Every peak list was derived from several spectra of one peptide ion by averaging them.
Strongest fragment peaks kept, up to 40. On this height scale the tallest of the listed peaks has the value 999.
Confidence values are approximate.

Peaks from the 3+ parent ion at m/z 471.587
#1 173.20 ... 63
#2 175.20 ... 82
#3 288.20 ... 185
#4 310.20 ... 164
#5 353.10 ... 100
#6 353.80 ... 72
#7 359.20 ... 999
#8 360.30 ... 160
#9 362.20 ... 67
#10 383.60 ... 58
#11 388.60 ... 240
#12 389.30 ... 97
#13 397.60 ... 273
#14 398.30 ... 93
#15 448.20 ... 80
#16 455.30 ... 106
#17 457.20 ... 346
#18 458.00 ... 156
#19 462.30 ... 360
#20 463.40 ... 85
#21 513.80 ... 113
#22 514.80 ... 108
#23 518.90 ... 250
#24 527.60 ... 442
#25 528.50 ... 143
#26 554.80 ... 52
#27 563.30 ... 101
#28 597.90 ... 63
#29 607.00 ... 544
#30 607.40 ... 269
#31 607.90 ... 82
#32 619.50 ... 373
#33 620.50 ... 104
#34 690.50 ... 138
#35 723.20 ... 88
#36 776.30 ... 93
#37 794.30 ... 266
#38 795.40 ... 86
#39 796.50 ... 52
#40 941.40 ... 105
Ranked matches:
1) SLC[Carbamidomethyl]HGPAAFLALR - 0.99
Formula: C63H101N19O16S; Cleavages seen: 7 of 12; Organism: Escherichia coli; Order not shown by the fragments: S1-L2, C3-A7
Explained peaks: y3 = 359.20; y11^2 = 607.00; b10^2 = 527.60; y5 = 619.50; b9-H2O^2 = 462.30; b8^2 = 397.60; b8 = 794.30; b10-H2O^2 = 518.90; y2 = 288.20; y5^2 = 310.20; y3 isotope = 360.30; y6 = 690.50; y4-NH3 = 455.30; b9 = 941.40; y5 isotope = 620.50; b11^2 = 563.30; b7-H2O^2 = 353.10; b8-H2O = 776.30; b7 = 723.20; b8 isotope = 795.40; y1 = 175.20; b7^2 = 362.20; a2 = 173.20; y11-H2O^2 = 597.90

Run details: Species of origin: Escherichia coli. The fragmentation method was CID. Fragment masses are of low resolution, good to about 0.5 m/z.